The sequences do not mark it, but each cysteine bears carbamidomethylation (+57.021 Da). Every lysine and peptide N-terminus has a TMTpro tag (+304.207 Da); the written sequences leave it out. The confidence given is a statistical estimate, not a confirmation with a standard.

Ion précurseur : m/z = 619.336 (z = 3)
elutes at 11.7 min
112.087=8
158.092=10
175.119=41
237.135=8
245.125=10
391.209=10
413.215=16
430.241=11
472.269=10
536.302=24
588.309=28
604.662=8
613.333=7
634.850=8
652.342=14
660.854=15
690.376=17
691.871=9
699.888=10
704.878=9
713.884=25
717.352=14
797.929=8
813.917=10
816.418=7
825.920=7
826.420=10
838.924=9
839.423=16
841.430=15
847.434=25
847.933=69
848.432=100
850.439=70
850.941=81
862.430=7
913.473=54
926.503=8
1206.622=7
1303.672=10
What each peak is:
y(1) +R 175.119
y(4) +PAS 430.241
y(6) +GT 588.309
y(7) +E 717.352
y(8) +V 816.418
y(9) +P 913.473
y(13)^2 660.854
b(3) +GSS 536.302
b(5) +PG 690.376
b(7)^2 +PR 472.269
b(10)^2 +PVE 634.850
b(12)^2 +GT 713.884
b(14)^2 +PA 797.929
y(1)-17 158.092
y(2)-17 245.125
y(4)-17 413.215
y(12)-17 1206.622
y(13)-17 1303.672
y(13)-17^2 652.342
b(7)-17 926.503
b(12)-18^2 704.878
p-18^3 613.333
imm. R-17 112.087
First choice: GSSPGPRPVEGTPASR (prob. 0.99)
Molecular formula: C72[13C]7H131N23[15N]2O26 | Monoisotopic mass: 1854.9873 Da | Intensity explained: 44% | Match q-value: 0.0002 | Taxon: Homo sapiens

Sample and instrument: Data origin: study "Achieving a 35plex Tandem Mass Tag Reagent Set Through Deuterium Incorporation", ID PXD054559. Origin (species): Homo sapiens. Conditions of this sample: material: cells. Protease used: trypsin. Note that fragmentation was by HCD.